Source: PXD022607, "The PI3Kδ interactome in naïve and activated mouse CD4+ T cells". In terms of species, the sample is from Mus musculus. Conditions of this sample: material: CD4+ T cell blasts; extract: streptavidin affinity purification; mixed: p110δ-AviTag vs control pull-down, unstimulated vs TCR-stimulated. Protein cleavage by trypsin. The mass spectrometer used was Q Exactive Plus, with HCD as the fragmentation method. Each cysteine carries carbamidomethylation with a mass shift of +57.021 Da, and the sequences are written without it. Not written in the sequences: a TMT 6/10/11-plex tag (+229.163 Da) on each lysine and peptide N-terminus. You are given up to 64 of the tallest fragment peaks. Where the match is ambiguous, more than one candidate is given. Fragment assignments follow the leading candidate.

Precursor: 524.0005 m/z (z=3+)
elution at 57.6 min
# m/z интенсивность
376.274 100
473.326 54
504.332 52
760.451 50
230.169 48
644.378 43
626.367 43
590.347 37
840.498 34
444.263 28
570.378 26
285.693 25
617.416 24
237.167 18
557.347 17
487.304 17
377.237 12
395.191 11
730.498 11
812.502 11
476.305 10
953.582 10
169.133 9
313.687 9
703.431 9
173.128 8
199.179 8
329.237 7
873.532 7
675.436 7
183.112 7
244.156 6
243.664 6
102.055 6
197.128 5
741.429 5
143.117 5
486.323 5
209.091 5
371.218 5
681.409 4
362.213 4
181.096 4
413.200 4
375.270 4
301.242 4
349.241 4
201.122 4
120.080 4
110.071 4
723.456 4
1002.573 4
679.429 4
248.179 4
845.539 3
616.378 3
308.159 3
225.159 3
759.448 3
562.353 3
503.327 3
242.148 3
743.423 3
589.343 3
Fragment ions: 376.274 = y1 | 504.332 = y2 | 230.169 = tag ion | 644.378 = b4 | 626.367 = b4-H2O | 840.498 = b6 | 444.263 = b2 | 617.416 = y3 | 557.347 = b3 | 487.304 = y2-NH3 | 730.498 = y4 | 812.502 = a6 | 953.582 = b7 | 169.133 = internal-PV-CO | 173.128 = internal-IS-CO | 329.237 = b1 | 183.112 = internal-IS-H2O | 244.156 = y2-NH3++ | 197.128 = internal-PV | 741.429 = b5 | 486.323 = y2-H2O | 413.200 = internal-DISP | 301.242 = a1 | 201.122 = internal-IS | 242.148 = internal-LQ
ID: VDISPVLLQK
Est. probability: 99%
Mods: only the fixed ones; Formula: C67[13C]8H130N14[15N]2O19; Cleavages seen: 9 of 9; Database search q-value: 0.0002; From protein: Double-strand break repair protein MRE11 (Mre11, Q61216); Species: Mus musculus; Precursor neutral mass: 1568.980 Da; Residues whose order the peaks leave open: none